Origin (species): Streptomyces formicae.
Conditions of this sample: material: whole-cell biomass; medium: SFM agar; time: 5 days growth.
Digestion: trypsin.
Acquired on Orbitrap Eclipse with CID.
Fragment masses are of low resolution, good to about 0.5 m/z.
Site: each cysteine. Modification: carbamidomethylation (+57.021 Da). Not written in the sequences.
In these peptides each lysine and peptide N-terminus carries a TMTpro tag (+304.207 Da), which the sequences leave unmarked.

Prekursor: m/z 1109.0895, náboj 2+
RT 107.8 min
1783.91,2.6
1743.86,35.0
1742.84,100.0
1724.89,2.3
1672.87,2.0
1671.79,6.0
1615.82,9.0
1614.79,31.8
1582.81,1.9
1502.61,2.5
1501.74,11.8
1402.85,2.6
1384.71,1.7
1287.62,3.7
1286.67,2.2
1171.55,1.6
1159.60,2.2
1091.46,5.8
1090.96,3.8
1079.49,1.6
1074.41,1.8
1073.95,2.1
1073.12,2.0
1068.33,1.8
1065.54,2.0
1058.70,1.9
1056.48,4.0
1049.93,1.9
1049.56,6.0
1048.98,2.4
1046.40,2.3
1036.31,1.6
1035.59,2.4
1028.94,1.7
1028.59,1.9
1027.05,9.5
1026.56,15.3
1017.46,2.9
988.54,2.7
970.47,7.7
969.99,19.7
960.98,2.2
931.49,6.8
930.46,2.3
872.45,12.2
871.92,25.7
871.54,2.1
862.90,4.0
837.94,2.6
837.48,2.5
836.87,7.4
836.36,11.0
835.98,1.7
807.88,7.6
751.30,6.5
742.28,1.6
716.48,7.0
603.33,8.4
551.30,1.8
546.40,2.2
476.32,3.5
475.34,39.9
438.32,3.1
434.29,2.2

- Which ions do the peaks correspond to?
  475.34 y4, 546.40 y5 +A, 603.33 y6 +G, 716.48 y7 +L, 930.46 y9 +DV, 1286.67 y12 +DLQ, 1783.91 y19, 434.29 b1 +E, 931.49 b8, 1046.40 b9 +D, 1159.60 b10 +L, 1287.62 b11 +Q, 1402.85 b12 +D, 1501.74 b13 +V, 1614.79 b14 +L, 1671.79 b15 +G, 1742.84 b16 +A, 1384.71 b12-18, 1724.89 b16-18, 476.32 y4 isotope, 1502.61 b13 isotope, 1615.82 b14 isotope, 1672.87 b15 isotope, 1743.86 b16 isotope

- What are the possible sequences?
  EGGSGPAADLQDVLGAPVLF
Confidence: 99%

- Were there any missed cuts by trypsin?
  No, none.

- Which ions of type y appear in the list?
  y4, y5, y6, y7, y9, y12 and y19.

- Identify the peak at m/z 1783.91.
  For m/z 1783.91, the assignment is y19: the last 19 residues (GGSGPAADLQDVLGAPVLF), charge 1+.